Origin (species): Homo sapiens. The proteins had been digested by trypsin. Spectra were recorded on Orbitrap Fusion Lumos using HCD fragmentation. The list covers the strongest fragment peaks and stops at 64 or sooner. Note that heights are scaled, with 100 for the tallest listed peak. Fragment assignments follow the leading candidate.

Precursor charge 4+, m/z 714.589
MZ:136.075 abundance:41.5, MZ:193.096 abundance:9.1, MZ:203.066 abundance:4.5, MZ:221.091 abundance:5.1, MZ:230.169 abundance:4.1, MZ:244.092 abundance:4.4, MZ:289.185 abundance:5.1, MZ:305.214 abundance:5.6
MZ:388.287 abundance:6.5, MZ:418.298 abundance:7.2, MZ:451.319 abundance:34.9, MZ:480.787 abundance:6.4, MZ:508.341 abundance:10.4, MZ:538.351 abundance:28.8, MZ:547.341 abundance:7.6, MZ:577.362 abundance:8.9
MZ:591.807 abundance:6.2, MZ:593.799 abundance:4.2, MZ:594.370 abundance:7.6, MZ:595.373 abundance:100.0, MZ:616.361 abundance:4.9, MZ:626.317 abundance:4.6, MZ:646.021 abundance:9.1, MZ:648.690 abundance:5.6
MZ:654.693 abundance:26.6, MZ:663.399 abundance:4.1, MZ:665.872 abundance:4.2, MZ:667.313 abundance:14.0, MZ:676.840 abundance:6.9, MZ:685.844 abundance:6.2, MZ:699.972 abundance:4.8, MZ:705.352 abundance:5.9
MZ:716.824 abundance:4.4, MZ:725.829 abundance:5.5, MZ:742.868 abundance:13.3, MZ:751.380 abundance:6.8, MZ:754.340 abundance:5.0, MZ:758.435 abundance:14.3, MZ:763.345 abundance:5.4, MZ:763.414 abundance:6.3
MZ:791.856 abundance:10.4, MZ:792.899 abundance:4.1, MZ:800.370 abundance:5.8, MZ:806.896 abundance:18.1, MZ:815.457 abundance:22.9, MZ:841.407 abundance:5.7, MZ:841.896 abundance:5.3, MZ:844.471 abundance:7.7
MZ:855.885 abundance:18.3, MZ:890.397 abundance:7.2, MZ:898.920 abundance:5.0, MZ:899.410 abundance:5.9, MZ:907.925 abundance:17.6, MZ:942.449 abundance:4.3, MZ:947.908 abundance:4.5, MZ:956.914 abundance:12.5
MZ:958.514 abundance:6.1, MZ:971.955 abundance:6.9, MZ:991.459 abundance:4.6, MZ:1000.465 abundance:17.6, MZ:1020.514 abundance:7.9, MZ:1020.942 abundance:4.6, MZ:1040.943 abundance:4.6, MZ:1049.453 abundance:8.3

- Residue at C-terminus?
  K = lysine.

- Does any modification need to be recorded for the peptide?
  Yes, list a TMTpro tag on the N-terminus, phosphorylation on S3 and a TMTpro tag on K21.

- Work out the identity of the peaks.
  y1 451.32; y2 538.35; y3 595.37; y4 758.44; y5 815.46; b1 418.30; b2 547.34; b5 942.45; b11++ 763.35; b12++ 791.86; b13++ 855.89; b15++ 956.91; b16++ 1020.94; b17++ 1049.45; y3-H2O 577.36; y3-H2O++ 289.19; b3-H3PO4 616.36; b5-H3PO4 844.47; b6-H3PO4 958.51; b8-H3PO4++ 591.81; b10-H3PO4++ 685.84; b10-H2O++ 725.83; b11-H2O++ 754.34; b12-H3PO4++ 742.87; b13-H3PO4++ 806.90; b14-H2O++ 890.40; b15-H3PO4++ 907.93; b15-H2O++ 947.91; b16-H3PO4++ 971.96; b17-H3PO4++ 1000.47; b17-NH3++ 1040.94; internal GY-CO 193.10; internal SD 203.07; internal GY 221.09; internal DQ 244.09; immonium Y 136.08; intact tag 305.21

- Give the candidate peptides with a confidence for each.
  [TMTpro]-LES[Phospho]IDNHSSTGGQSDQGYGSK[TMTpro] (confidence 99%)

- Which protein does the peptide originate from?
  Isoform 2 of DENN domain-containing protein 4C (DENND4C, Q5VZ89-7), residues 951 to 971.

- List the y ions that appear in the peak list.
  y1, y2, y3, y4 and y5.

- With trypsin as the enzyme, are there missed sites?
  It has none.